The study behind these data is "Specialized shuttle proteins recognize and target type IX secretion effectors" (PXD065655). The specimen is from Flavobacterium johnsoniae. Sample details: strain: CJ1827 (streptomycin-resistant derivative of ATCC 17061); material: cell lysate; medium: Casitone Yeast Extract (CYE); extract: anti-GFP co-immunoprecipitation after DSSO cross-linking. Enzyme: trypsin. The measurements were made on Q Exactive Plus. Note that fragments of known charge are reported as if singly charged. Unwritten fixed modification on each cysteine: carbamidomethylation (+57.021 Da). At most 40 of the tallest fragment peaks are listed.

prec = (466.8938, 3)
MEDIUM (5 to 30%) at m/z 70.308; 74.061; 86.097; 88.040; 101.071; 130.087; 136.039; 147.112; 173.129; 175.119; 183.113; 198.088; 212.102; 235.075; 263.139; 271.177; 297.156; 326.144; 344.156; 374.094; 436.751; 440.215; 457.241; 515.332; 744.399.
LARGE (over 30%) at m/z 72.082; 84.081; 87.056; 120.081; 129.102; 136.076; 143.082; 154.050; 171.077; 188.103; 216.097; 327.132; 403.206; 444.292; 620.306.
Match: SM(+15.99)YEKNDAGVIR
How sure: confident, 99%
Chemical formula: C58H95N17O21S | Mass error: -1.0 ppm | Share of listed intensity explained: 37% | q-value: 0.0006 | Order not shown by the fragments: S1-M2, Y3-E4, N6-D7, G9-I11
Fragment annotation: [(175.119, "y1"), (444.292, "y4"), (515.332, "y5"), (744.399, "y7"), (436.751, "y8++"), (235.075, "b2"), (271.177, "y2-NH3"), (171.077, "b2-CH4SO"), (72.082, "V immonium"), (84.081, "K-NH3 immonium"), (86.097, "L/I immonium"), (87.056, "N immonium"), (88.040, "D immonium"), (136.076, "Y immonium")]